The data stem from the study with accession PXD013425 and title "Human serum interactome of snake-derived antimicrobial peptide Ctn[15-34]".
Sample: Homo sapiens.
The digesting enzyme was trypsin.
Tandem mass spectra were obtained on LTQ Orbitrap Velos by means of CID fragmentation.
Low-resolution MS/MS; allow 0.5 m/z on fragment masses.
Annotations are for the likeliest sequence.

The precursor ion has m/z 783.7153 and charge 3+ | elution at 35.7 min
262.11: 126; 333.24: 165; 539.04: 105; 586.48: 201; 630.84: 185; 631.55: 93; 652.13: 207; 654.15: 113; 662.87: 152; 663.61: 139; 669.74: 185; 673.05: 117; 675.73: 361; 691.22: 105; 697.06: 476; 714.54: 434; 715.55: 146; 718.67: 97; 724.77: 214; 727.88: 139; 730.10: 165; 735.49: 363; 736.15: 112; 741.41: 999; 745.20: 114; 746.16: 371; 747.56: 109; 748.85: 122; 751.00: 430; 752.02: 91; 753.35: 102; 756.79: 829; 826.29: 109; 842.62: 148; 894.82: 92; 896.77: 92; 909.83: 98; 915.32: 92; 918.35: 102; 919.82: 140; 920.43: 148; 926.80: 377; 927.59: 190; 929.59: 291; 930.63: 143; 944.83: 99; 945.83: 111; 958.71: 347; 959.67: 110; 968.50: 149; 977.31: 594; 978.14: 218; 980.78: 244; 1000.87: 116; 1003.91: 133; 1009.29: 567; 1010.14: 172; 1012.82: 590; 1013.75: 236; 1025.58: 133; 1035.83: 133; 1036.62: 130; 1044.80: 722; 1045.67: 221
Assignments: 586.48: y5+, 714.54: y6+, 842.62: y7+, 929.59: y8+, 539.04: y9++, 662.87: y11++, 915.32: y15++, 958.71: y16++, 1009.29: y17++, 1044.80: y18++, 697.06: y18+++, 262.11: b2+, 333.24: b3+, 1025.58: b9+, 715.55: y6+ isotope, 930.63: y8+ isotope
Best hit: NFATSNKM[Oxidation]DM[Oxidation]TFSKQNALLR (0.99)
Elemental formula: C99H161N29O33S2 | Calculated mass: 2348.1253 Da | Matched intensity: 29% | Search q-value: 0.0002 | Protein: Apolipoprotein B-100 (APOB, P04114) | Residues: 1580-1599 | Species: Homo sapiens | Neutral mass: 2348.124 Da